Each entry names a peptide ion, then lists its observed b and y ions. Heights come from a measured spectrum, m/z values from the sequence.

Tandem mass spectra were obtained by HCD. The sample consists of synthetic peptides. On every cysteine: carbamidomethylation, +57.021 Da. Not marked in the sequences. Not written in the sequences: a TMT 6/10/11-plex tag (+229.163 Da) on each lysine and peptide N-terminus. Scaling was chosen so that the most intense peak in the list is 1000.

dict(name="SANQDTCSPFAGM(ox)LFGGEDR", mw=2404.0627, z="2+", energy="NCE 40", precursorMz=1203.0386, data=[(175.1190, 1000, "y1"), (290.1459, 410, "y2"), (317.2022, 740, "b1"), (388.2393, 430, "b2"), (419.1885, 40, "y3"), (476.2100, 100, "y4"), (502.2823, 520, "b3"), (533.2314, 270, "y5"), (630.3409, 290, "b4"), (680.2998, 200, "y6"), (745.3678, 930, "b5"), (793.3839, 180, "y7"), (846.4155, 230, "b6"), (1006.4461, 250, "b7"), (1068.4779, 20, "y10"), (1093.4781, 280, "b8"), (1337.5994, 120, "b10"), (1408.6365, 30, "b11"), (1465.6580, 30, "b12")])

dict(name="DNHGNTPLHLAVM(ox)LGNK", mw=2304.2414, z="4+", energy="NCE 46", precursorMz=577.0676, data=[(298.6531, 380, "b3(2+)"), (327.1639, 320, "b4(2+)"), (345.1971, 450, "b1"), (376.2757, 560, "y1"), (384.1853, 590, "b5(2+)"), (405.8738, 310, "b9(3+)"), (434.7092, 820, "b6(2+)"), (443.5685, 70, "b10(3+)"), (459.2401, 720, "b2"), (467.2475, 40, "b11(3+)"), (483.2356, 320, "b7(2+)"), (490.3187, 390, "y2"), (539.7776, 1000, "b8(2+)"), (547.3401, 950, "y3"), (596.2990, 230, "b3"), (608.3071, 490, "b9(2+)"), (653.3204, 130, "b4"), (660.4242, 360, "y4"), (664.8491, 70, "b10(2+)"), (700.3676, 60, "b11(2+)"), (767.3634, 200, "b5"), (868.4111, 180, "b6"), (965.4638, 20, "b7"), (1078.5479, 260, "b8")])

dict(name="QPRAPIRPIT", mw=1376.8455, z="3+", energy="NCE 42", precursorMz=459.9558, data=[(120.0655, 100, "y1"), (233.1496, 30, "y2"), (306.1950, 380, "b3(2+)"), (330.2024, 30, "y3"), (341.7135, 500, "b4(2+)"), (348.7238, 30, "y6(2+)"), (358.2288, 1000, "b1"), (390.2399, 100, "b5(2+)"), (446.7820, 300, "b6(2+)"), (486.3035, 80, "y4"), (510.8193, 100, "y9(2+)"), (524.8325, 20, "b7(2+)"), (573.3589, 30, "b8(2+)"), (599.3875, 120, "y5"), (611.3827, 120, "b3"), (696.4403, 430, "y6"), (767.4774, 240, "y7"), (892.5566, 50, "b6")])

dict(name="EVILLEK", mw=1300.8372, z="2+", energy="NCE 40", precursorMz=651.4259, data=[(359.2128, 690, "b1"), (376.2757, 1000, "y1"), (458.2812, 710, "b2"), (505.3183, 350, "y2"), (571.3653, 690, "b3"), (618.4024, 340, "y3"), (684.4493, 590, "b4"), (731.4865, 360, "y4"), (797.5334, 240, "b5"), (844.5705, 240, "y5"), (926.5760, 160, "b6"), (943.6389, 140, "y6")])

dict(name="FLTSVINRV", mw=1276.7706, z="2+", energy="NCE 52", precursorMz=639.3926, data=[(118.0863, 20, "y1"), (274.1874, 100, "y2"), (377.2386, 1000, "b1"), (388.2303, 80, "y3"), (490.3227, 520, "b2"), (501.3144, 130, "y4"), (591.3704, 600, "b3"), (600.3828, 20, "y5"), (678.4024, 720, "b4"), (687.4148, 50, "y6"), (777.4708, 110, "b5"), (788.4625, 30, "y7"), (890.5549, 20, "b6"), (901.5466, 30, "y8")])

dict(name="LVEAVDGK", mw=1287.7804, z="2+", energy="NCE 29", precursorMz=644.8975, data=[(343.2543, 420, "b1"), (376.2757, 170, "y1"), (433.2972, 1000, "y2"), (442.3227, 300, "b2"), (548.3242, 220, "y3"), (571.3653, 260, "b3"), (642.4024, 190, "b4"), (647.3926, 160, "y4"), (718.4297, 240, "y5"), (741.4708, 160, "b5"), (847.4723, 310, "y6"), (856.4977, 850, "b6"), (913.5192, 90, "b7"), (946.5406, 360, "y7")])

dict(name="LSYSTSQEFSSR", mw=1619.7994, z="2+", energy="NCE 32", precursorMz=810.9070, data=[(175.1190, 360, "y1"), (262.1510, 70, "y2"), (343.2543, 660, "b1"), (349.1830, 90, "y3"), (430.2863, 350, "b2"), (496.2514, 450, "y4"), (593.3496, 260, "b3"), (625.2940, 50, "y5"), (680.3817, 190, "b4"), (753.3526, 40, "y6"), (781.4293, 260, "b5"), (840.3846, 140, "y7"), (868.4614, 190, "b6"), (941.4323, 170, "y8"), (996.5200, 210, "b7"), (1028.4644, 360, "y9"), (1125.5625, 550, "b8"), (1191.5277, 300, "y10"), (1272.6310, 180, "b9"), (1278.5597, 1000, "y11"), (1359.6630, 100, "b10"), (1446.6949, 190, "b11")])

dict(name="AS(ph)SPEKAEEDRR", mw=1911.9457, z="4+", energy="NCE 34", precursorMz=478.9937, data=[(166.1137, 1000, "y2(2+)"), (175.1190, 570, "y1"), (223.6271, 620, "y3(2+)"), (288.1484, 200, "y4(2+)"), (301.2073, 80, "b1"), (331.2201, 80, "y2"), (352.6697, 60, "y5(2+)"), (378.2139, 240, "y7(3+)"), (388.1883, 50, "y6(2+)"), (421.2281, 70, "y8(3+)"), (453.5790, 230, "y9(3+)"), (482.5897, 390, "y10(3+)"), (569.7991, 90, "b6(2+)"), (580.2853, 60, "b11(3+)"), (605.3177, 100, "b7(2+)"), (669.8390, 160, "b8(2+)"), (734.3603, 80, "b9(2+)"), (791.8737, 100, "b10(2+)")])

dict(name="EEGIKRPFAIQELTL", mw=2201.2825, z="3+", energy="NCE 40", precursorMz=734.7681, data=[(132.1019, 460, "y1"), (233.1496, 980, "y2"), (359.2128, 340, "b1"), (488.2554, 240, "b2"), (508.3130, 140, "b5(2+)"), (545.2769, 160, "b3"), (586.3636, 240, "b6(2+)"), (658.3609, 120, "b4"), (708.4242, 180, "b8(2+)"), (743.9427, 460, "b9(2+)"), (772.9717, 60, "y11(2+)"), (787.4560, 140, "y7"), (800.4848, 520, "b10(2+)"), (864.5141, 860, "b11(2+)"), (929.0353, 1000, "b12(2+)"), (985.5774, 100, "b13(2+)"), (1015.6188, 40, "b5"), (1171.7200, 40, "b6")])

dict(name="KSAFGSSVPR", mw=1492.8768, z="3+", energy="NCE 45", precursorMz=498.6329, data=[(175.1190, 1000, "y1"), (272.1717, 200, "y2"), (294.2177, 30, "b1(2+)"), (337.7337, 80, "b2(2+)"), (371.2401, 50, "y3"), (373.2523, 120, "b3(2+)"), (446.7865, 100, "b4(2+)"), (458.2722, 70, "y4"), (475.2972, 190, "b5(2+)"), (518.8132, 190, "b6(2+)"), (562.3292, 100, "b7(2+)"), (587.4281, 20, "b1"), (602.3256, 90, "y6"), (749.3940, 60, "y7"), (820.4312, 50, "y8"), (907.4632, 120, "y9"), (1036.6191, 20, "b6")])

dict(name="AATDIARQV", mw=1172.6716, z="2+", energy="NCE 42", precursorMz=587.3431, data=[(118.0863, 30, "y1"), (246.1448, 80, "y2"), (301.2073, 320, "b1"), (372.2444, 180, "b2"), (402.2459, 50, "y3"), (464.7743, 190, "b7(2+)"), (473.2831, 160, "y4"), (528.8036, 20, "b8(2+)"), (586.3671, 400, "y5"), (588.3190, 1000, "b4"), (701.4031, 220, "b5"), (772.4402, 110, "b6"), (802.4418, 30, "y7"), (873.4789, 60, "y8")])

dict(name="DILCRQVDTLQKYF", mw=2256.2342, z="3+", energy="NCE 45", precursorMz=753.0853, data=[(166.0863, 40, "y1"), (329.1496, 30, "y2"), (345.1971, 1000, "b1"), (444.2522, 230, "b5(2+)"), (458.2812, 720, "b2"), (557.8157, 30, "b7(2+)"), (571.3653, 720, "b3"), (615.3291, 630, "b8(2+)"), (665.8530, 50, "b9(2+)"), (686.4075, 190, "y3"), (722.3950, 60, "b10(2+)"), (731.3959, 260, "b4"), (786.4243, 90, "b11(2+)"), (814.4661, 130, "y4"), (887.4970, 130, "b5"), (1143.6248, 60, "y7"), (1229.6510, 120, "b8")])

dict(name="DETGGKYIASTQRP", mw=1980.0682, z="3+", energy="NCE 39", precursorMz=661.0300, data=[(116.0706, 500, "y1"), (272.1717, 214, "y2"), (345.1971, 1000, "b1"), (400.2303, 143, "y3"), (474.2397, 571, "b2"), (501.2780, 143, "y4"), (523.7978, 643, "b6(2+)"), (575.2874, 143, "b3"), (588.3100, 214, "y5"), (605.3294, 929, "b7(2+)"), (632.3089, 143, "b4"), (659.3471, 357, "y6"), (661.8715, 571, "b8(2+)"), (675.3906, 71, "y10(2+)"), (689.3303, 71, "b5"), (697.3900, 428, "b9(2+)"), (703.9013, 143, "y11(2+)"), (740.9060, 214, "b10(2+)"), (754.4252, 143, "y12(2+)"), (772.4312, 143, "y7"), (791.4299, 71, "b11(2+)"), (818.9464, 143, "y13(2+)"), (855.4592, 214, "b12(2+)"), (935.4945, 143, "y8")])